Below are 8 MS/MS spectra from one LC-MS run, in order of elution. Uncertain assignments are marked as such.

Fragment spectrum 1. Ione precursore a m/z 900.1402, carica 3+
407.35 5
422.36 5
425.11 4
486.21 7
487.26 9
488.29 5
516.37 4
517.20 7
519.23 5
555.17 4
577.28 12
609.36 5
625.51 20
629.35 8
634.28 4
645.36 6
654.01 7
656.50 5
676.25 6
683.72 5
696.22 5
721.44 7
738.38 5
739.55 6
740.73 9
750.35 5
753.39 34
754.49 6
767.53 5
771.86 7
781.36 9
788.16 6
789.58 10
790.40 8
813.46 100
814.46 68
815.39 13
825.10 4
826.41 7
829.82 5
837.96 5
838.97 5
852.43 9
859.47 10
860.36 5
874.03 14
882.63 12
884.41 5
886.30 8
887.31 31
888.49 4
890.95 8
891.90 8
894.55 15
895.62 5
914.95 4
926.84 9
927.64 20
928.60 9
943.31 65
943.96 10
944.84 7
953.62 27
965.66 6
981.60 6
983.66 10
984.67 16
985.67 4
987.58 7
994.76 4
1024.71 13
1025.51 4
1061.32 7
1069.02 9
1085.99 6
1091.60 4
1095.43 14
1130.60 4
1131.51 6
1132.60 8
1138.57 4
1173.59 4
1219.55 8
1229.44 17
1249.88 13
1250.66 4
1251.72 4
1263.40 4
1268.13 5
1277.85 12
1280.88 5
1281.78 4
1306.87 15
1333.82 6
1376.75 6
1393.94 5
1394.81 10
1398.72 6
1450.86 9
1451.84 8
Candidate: LKGYDVLHPVGWDSFGLPAENAAIK picked at isotope +1 80%; alternatively LKGYDVLHPVGWDSFGLPAEN(deam)AAIK 15%
A deamidated peptide is hard to tell from a heavier isotope of the unmodified one.
Peak annotations under the best match: {"516.37": "y5", "645.36": "y6", "813.46": "y8", "983.66": "y10", "1130.60": "y11", "609.36": "y12++", "837.96": "y16++", "1061.32": "y20++", "577.28": "b5", "789.58": "b7", "943.31": "b17++", "629.35": "b17+++", "1091.60": "b20++", "814.46": "y8 13C"}

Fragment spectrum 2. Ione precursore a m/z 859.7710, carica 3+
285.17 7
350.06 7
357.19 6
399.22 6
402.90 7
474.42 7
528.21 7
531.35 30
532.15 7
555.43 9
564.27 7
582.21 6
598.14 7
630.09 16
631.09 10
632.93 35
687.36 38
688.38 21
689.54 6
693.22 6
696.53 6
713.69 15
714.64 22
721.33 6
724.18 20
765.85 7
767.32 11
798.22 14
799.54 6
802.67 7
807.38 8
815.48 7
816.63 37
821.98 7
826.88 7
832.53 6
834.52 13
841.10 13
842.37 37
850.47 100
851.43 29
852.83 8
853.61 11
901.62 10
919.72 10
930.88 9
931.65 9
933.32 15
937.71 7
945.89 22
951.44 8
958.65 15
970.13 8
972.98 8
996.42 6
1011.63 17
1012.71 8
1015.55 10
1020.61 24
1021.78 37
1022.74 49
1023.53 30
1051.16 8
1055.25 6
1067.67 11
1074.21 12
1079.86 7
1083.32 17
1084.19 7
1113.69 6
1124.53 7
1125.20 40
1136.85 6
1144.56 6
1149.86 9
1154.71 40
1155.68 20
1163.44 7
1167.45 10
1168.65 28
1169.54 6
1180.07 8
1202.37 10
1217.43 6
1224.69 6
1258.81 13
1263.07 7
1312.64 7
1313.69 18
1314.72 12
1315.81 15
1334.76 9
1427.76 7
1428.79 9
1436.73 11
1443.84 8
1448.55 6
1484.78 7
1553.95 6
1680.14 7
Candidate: KLGIWDAN(deam)LHDYEGLYGVELNR picked at isotope +1 85%
Modifications: deamidation on N8
Molecular formula: C117H174N30O36
Peak annotations: {"531.35": "y4", "687.36": "y6", "850.47": "y7", "1020.61": "y9", "1312.64": "y11", "1083.32": "y18++", "1224.69": "y21++", "357.19": "b6++", "632.93": "b11++", "807.38": "b14++", "945.89": "b16++", "1144.56": "b20++", "832.53": "y7-H2O", "1074.21": "y18-H2O++", "714.64": "y12++ or b12++", "853.61": "precursor-H2O+++", "688.38": "y6 13C", "851.43": "y7 13C"}

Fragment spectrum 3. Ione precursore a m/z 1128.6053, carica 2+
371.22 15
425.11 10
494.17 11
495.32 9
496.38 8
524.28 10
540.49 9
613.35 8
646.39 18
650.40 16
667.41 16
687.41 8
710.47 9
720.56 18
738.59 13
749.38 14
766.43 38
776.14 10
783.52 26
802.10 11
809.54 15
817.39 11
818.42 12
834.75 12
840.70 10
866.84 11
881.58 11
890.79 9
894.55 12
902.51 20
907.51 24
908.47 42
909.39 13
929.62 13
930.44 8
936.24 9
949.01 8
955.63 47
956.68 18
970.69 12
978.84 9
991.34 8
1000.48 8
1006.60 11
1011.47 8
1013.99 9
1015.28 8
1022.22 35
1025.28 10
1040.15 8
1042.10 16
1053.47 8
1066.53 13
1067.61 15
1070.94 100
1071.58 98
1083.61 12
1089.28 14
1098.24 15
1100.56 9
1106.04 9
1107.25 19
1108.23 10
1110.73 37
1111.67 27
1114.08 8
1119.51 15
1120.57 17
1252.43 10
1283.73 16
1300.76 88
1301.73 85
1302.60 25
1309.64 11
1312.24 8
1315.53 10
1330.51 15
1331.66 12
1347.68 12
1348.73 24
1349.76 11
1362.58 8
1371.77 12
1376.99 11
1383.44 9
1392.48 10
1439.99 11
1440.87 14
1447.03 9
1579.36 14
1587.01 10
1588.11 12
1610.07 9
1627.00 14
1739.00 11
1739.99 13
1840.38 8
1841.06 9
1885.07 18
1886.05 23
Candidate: DIAVTLWRPHWAYGAFPVR picked at isotope +1 99%
Modifications: none
Molecular formula: C109H155N29O24
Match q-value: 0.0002
Peak annotations: {"371.22": "y3", "646.39": "y6", "809.54": "y7", "1066.53": "y9", "1300.76": "y11", "978.84": "y16++", "1070.94": "y18++", "613.35": "b6", "955.63": "b8", "1447.03": "b12", "1610.07": "b13", "1885.07": "b16", "991.34": "b17++", "1283.73": "y11-NH3", "1739.00": "y14-NH3", "1119.51": "precursor-H2O++", "956.68": "b8 13C", "1301.73": "y11 13C", "1739.99": "y14-NH3 13C", "1886.05": "b16 13C"}

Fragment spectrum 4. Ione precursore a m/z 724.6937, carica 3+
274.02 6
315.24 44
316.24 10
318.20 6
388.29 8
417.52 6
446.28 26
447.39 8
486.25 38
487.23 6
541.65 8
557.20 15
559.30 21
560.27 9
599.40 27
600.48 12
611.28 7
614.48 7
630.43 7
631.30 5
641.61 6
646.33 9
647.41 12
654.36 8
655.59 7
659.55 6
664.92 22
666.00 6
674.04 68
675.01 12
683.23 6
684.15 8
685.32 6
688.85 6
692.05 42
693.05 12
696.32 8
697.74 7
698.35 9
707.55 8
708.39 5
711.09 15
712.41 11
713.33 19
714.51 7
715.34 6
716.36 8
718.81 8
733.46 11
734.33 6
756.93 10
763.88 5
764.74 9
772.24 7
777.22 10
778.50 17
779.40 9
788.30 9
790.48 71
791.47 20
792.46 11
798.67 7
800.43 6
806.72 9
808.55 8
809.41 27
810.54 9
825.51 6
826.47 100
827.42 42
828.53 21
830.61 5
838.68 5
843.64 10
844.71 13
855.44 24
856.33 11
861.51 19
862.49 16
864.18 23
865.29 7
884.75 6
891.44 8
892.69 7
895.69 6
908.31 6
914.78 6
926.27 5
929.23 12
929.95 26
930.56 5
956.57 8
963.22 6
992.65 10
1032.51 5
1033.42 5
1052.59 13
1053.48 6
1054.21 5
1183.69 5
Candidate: AGLN(deam)EINLPEMQAGSSIMPAK 90%
Modifications: deamidation on N4
Molecular formula: C92H154N24O32S2
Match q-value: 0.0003
Peak annotations: {"315.24": "y3", "446.28": "y4", "559.30": "y5", "646.33": "y6", "733.46": "y7", "790.48": "y8", "861.51": "y9", "674.04": "y13++", "486.25": "b5", "599.40": "b6", "713.33": "b7", "826.47": "b8", "1052.59": "b10", "1183.69": "b11", "692.05": "b13++", "763.88": "b15++", "864.18": "b17++", "716.36": "y7-NH3", "696.32": "b7-NH3", "808.55": "b8-H2O", "809.41": "b8-NH3", "647.41": "b12-H2O++", "718.81": "precursor-H2O+++", "447.39": "y4 13C", "487.23": "b5 13C", "560.27": "y5 13C", "600.48": "b6 13C", "714.51": "b7 13C", "734.33": "y7 13C", "791.47": "y8 13C", "810.54": "b8-NH3 13C", "827.42": "b8 13C", "1053.48": "b10 13C"}

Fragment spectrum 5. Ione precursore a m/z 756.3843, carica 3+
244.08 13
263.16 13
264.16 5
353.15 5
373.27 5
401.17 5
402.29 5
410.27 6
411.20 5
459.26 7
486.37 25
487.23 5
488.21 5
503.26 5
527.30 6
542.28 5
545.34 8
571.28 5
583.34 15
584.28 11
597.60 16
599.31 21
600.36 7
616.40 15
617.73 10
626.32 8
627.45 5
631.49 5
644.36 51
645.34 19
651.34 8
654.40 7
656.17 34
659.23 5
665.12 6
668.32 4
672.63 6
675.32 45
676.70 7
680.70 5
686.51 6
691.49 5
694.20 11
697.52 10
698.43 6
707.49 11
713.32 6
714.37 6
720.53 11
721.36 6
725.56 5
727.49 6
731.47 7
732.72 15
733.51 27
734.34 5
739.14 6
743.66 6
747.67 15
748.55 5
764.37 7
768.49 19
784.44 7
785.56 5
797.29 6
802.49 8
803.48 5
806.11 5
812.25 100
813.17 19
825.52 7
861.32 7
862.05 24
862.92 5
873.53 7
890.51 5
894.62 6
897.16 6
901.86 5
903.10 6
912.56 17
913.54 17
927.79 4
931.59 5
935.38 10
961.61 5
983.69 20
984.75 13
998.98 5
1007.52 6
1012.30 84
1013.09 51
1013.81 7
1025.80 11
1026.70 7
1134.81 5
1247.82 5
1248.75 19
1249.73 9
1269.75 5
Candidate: GWGPFVSAASLGMDAVHPIPTR picked at isotope +1 99%
Modifications: none
Molecular formula: C103H156N28O28S
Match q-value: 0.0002
Peak annotations: {"373.27": "y3", "486.37": "y4", "583.34": "y5", "720.53": "y6", "890.51": "y8", "597.60": "y11++", "697.52": "y13++", "732.72": "y14++", "768.49": "y15++", "812.25": "y16++", "935.38": "y18++", "983.69": "y19++", "656.17": "y19+++", "1012.30": "y20++", "675.32": "y20+++", "244.08": "b2", "545.34": "b5", "644.36": "b6", "527.30": "b5-H2O", "626.32": "b6-H2O", "713.32": "b7-H2O", "616.40": "a6", "487.23": "y4 13C", "645.34": "b6 13C", "721.36": "y6 13C"}

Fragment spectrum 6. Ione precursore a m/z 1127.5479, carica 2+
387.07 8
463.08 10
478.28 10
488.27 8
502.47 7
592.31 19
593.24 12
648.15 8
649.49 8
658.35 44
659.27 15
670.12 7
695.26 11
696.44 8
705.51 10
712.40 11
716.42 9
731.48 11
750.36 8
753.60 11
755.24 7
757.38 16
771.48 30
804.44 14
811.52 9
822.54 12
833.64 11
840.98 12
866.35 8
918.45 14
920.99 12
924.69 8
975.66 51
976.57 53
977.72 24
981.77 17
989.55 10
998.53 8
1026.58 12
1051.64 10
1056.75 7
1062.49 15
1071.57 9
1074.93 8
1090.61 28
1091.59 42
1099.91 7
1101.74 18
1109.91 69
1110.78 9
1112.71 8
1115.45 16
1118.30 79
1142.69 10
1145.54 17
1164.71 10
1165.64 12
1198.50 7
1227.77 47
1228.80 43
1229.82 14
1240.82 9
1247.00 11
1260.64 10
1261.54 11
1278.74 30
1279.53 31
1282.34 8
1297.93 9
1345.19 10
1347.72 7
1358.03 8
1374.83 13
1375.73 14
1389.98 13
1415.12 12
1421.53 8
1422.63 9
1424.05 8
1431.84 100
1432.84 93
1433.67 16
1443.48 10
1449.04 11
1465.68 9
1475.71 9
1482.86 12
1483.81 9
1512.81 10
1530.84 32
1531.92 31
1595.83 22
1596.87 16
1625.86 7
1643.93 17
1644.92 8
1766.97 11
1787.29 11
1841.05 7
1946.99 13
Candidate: EYGMELVGFHDGFLGLAQNR picked at isotope +1 99%
Modifications: none
Molecular formula: C101H149N27O30S
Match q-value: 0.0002
Peak annotations: {"488.27": "y4", "658.35": "y6", "771.48": "y7", "918.45": "y8", "975.66": "y9", "1090.61": "y10", "1227.77": "y11", "1374.83": "y12", "1431.84": "y13", "716.42": "y13++", "1530.84": "y14", "1643.93": "y15", "1026.58": "b9", "1278.74": "b11", "1482.86": "b13", "1595.83": "b14", "753.60": "y7-H2O", "1512.81": "y14-H2O", "1625.86": "y15-H2O", "592.31": "b5-H2O", "804.44": "b7-H2O", "1145.54": "b10-H2O", "1260.64": "b11-H2O", "1946.99": "b18-H2O", "998.53": "a9", "822.54": "b7 or y15++", "1118.30": "precursor-H2O++", "659.27": "y6 13C", "1228.80": "y11 13C", "1375.73": "y12 13C", "1432.84": "y13 13C", "1483.81": "b13 13C", "1531.92": "y14 13C", "1596.87": "b14 13C", "1644.92": "y15 13C"}

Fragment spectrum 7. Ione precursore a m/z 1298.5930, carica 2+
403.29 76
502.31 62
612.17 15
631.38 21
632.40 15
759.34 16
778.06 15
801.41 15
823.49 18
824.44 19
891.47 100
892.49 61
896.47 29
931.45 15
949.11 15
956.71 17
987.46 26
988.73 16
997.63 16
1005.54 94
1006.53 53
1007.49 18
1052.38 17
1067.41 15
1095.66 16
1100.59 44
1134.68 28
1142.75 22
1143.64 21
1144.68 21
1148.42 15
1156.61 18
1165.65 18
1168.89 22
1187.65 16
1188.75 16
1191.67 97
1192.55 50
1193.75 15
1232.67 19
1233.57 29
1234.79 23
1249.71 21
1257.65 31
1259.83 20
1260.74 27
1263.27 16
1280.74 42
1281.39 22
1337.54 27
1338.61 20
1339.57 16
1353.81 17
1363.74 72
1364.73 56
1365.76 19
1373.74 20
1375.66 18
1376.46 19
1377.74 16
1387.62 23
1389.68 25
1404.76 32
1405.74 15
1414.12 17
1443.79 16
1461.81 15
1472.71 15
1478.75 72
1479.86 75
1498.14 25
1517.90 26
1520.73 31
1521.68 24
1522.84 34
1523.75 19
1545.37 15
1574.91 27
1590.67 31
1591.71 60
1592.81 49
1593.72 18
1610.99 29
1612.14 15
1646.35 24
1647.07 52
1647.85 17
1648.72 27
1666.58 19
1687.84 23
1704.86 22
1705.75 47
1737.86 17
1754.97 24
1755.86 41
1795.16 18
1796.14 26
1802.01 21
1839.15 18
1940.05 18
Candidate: YGNLFDMYLDATGENPYEVPMR picked at isotope +1 80%; alternatively YGNLFDMYLDATGEN(deam)PYEVPMR 5%
A deamidated peptide is hard to tell from a heavier isotope of the unmodified one.
Peak annotations under the best match: {"403.29": "y3", "502.31": "y4", "631.38": "y5", "891.47": "y7", "1005.54": "y8", "1134.68": "y9", "1191.67": "y10", "1363.74": "y12", "1478.75": "y13", "1591.71": "y14", "1754.97": "y15", "1232.67": "b10", "1404.76": "b12", "1590.67": "b14", "1704.86": "b15", "1737.86": "y15-NH3", "823.49": "b7-H2O", "824.44": "b7-NH3", "987.46": "b8-NH3", "1100.59": "b9-NH3", "1387.62": "b12-NH3", "1687.84": "b15-NH3", "892.49": "y7 13C", "1006.53": "y8 13C", "1192.55": "y10 13C", "1364.73": "y12 13C", "1405.74": "b12 13C", "1479.86": "y13 13C", "1592.81": "y14 13C"}

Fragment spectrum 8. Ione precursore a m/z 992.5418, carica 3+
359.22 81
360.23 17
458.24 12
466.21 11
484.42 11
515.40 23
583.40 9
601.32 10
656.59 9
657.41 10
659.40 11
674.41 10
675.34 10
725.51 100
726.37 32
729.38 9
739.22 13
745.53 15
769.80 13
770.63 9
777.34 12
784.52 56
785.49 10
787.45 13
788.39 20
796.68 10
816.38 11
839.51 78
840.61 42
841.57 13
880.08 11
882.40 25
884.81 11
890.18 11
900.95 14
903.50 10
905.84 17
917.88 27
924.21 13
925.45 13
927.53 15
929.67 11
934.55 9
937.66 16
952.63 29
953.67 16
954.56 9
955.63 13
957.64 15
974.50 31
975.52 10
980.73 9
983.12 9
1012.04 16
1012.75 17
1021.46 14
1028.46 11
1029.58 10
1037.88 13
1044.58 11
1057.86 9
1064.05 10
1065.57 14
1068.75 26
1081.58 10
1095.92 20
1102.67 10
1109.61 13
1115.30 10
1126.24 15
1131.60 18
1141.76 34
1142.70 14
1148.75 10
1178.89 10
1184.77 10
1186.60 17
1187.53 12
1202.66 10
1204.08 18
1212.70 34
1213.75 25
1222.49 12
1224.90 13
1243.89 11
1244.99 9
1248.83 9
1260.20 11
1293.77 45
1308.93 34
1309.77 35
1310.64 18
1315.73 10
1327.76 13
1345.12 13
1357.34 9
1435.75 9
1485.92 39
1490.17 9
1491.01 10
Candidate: VLPVEDMPFLADGTPVDIILNPLGVPSR picked at isotope +1 99%
Modifications: none
Molecular formula: C136H220N32O40S
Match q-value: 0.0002
Peak annotations: {"359.22": "y3", "458.24": "y4", "515.40": "y5", "725.51": "y7", "839.51": "y8", "952.63": "y9", "1065.57": "y10", "1178.89": "y11", "1293.77": "y12", "745.53": "y14++", "974.50": "y19++", "784.52": "b7", "1141.76": "b10", "1212.70": "b11", "1327.76": "b12", "1485.92": "b14", "955.63": "b18++", "1012.04": "b19++", "1068.75": "b20++", "1308.93": "b25++", "1357.34": "b26++", "1309.77": "b12-H2O", "360.23": "y3 13C", "726.37": "y7 13C", "785.49": "b7 13C", "840.61": "y8 13C", "953.67": "y9 13C", "1142.70": "b10 13C", "1213.75": "b11 13C", "1310.64": "b12-H2O 13C"}

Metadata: Sample organism: Cutibacterium granulosum DSM 20700. Protein cleavage by trypsin. Fragmentation: CID; instrument: Orbitrap Fusion Lumos. MS2 resolution: low (0.5 m/z tolerance).